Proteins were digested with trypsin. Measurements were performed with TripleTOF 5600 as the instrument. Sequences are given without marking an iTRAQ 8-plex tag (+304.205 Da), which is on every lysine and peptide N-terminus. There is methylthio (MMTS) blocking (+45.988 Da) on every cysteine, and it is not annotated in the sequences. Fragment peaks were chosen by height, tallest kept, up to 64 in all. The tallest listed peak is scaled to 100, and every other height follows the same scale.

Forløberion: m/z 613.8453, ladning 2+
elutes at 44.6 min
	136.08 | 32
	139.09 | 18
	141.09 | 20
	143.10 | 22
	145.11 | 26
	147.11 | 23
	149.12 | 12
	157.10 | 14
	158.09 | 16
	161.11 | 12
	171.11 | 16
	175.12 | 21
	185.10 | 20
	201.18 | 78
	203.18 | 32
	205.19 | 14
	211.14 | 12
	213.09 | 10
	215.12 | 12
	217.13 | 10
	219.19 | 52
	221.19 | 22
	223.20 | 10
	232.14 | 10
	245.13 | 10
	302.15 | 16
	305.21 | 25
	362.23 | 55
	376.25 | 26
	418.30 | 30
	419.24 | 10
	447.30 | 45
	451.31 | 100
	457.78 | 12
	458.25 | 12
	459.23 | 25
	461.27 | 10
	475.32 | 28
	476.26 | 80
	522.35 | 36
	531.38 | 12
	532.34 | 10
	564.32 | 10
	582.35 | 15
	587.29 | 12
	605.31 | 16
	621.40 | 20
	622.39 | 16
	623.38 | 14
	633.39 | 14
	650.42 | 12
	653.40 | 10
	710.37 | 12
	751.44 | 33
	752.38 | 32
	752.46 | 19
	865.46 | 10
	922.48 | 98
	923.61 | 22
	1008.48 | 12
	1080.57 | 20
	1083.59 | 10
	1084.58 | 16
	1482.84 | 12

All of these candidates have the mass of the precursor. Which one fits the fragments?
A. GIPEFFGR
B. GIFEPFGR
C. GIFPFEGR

Candidate B. Matched b and y ions per candidate: 6 for A, 10 for B and 8 for C.

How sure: high, 99%
Interpreted peaks:
175.12 → y1
232.14 → y2
476.26 → y4
605.31 → y5
752.38 → y6
865.46 → y7
362.23 → b1
475.32 → b2
622.39 → b3
751.44 → b4
158.09 → y1-17
458.25 → y4-18
459.23 → y4-17
302.15 → PFG internal
305.21 → cleaved tag